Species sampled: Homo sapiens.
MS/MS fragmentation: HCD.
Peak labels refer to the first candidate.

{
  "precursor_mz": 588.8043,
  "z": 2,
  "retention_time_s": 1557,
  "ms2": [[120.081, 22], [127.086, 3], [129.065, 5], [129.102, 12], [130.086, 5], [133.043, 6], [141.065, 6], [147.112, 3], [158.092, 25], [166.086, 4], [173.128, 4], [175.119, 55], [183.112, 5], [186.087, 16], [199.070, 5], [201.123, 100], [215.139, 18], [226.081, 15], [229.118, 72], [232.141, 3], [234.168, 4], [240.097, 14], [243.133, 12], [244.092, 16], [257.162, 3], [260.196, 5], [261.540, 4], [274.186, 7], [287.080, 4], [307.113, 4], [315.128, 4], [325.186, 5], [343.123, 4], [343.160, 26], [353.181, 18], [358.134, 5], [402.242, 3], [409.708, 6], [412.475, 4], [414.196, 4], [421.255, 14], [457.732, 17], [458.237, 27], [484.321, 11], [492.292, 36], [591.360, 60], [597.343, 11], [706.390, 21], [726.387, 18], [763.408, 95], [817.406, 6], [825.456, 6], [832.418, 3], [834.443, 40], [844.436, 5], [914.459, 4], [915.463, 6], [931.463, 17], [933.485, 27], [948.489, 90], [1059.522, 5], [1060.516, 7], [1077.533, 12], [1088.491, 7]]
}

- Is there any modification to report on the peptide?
  No.

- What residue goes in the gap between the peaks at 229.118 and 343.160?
  Taking the difference yields 114.042, in agreement with asparagine (N), residue mass 114.043.

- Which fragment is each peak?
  [(175.12, "y1 +R"), (274.19, "y2 +V"), (421.26, "y3 +F"), (492.29, "y4 +A"), (591.36, "y5 +V"), (706.39, "y6 +D"), (763.41, "y7 +G"), (834.44, "y8 +A"), (948.49, "y9 +N"), (1077.53, "y10 +E"), (229.12, "b2 +VE"), (343.16, "b3 +N"), (414.20, "b4 +A"), (158.09, "y1-NH3"), (257.16, "y2-NH3"), (931.46, "y9-NH3"), (1059.52, "y10-H2O"), (201.12, "a2"), (129.07, "internal AG"), (186.09, "internal NA"), (226.08, "internal EN-H2O"), (244.09, "internal EN"), (315.13, "internal ENA"), (358.13, "internal NAGD"), (120.08, "imm(F)"), (1060.52, "y10-H2O M+1")]

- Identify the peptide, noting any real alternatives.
  VENAGDVAFVR (0.99)